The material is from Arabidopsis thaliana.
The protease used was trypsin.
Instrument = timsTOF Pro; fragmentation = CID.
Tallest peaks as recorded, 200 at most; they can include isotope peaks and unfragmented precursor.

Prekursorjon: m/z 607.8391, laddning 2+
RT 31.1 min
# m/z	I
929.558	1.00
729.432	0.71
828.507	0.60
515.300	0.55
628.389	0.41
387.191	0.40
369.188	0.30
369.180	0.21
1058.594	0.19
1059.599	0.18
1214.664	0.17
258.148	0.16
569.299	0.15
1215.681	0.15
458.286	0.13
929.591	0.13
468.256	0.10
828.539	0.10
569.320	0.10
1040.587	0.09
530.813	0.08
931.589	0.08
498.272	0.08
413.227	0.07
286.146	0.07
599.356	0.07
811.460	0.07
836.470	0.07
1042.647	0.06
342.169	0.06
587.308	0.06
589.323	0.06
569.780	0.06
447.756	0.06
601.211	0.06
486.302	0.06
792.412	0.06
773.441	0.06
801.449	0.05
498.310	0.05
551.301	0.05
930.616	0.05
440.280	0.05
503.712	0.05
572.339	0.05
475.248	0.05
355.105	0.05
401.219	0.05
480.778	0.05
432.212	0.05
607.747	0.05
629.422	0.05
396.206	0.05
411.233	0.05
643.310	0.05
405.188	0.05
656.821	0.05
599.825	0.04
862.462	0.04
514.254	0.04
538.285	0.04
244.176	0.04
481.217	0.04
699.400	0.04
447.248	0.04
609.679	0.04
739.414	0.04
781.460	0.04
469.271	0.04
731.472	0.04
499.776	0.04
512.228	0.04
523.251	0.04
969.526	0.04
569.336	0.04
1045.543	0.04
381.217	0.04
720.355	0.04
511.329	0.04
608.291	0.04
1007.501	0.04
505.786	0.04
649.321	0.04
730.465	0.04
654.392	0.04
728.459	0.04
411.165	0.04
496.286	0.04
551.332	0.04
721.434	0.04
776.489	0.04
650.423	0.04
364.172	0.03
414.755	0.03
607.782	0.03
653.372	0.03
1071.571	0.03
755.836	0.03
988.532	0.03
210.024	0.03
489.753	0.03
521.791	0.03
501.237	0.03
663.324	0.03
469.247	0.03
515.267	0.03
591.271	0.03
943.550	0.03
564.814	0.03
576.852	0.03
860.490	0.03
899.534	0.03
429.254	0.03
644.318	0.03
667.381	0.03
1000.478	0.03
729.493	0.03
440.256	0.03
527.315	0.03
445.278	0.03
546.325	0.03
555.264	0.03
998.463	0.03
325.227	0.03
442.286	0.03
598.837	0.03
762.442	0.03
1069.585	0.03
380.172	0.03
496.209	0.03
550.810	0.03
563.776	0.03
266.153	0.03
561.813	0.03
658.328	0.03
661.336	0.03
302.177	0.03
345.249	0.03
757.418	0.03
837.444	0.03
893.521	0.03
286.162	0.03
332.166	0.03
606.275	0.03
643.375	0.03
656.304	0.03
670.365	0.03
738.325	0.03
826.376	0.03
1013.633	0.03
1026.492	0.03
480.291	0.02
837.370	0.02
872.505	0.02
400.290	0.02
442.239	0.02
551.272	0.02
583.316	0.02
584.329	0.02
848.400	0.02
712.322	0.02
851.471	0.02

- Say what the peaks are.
  258.148	y5(2+)
286.146	b2
302.177	internal TVT
369.180	b3-H2O
387.191	b3
414.755	y8(2+)
468.256	b4-H2O
498.272	y5-NH3
515.300	y5
569.299	b5-H2O
587.308	b5
598.837	precursor-H2O(2+)
628.389	y6
729.432	y7
739.414	b7-H2O
757.418	b7
828.507	y8
836.470	b8-H2O
929.558	y9
1040.587	y10-H2O
1058.594	y10
1059.599	y10+i

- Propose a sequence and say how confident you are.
  (+57.02)-VETVTLGPSVR
Confidence: highly likely, 85%

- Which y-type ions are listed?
  y5, y6, y7, y8, y9 and y10.

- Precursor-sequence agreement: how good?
  Compared with the calculated m/z (607.8406), the error amounts to -2.5 ppm.

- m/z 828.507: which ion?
  Ion y8 is the peak at m/z 828.507: the last 8 residues (VTLGPSVR), charge 1+.

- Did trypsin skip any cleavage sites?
  Zero missed sites.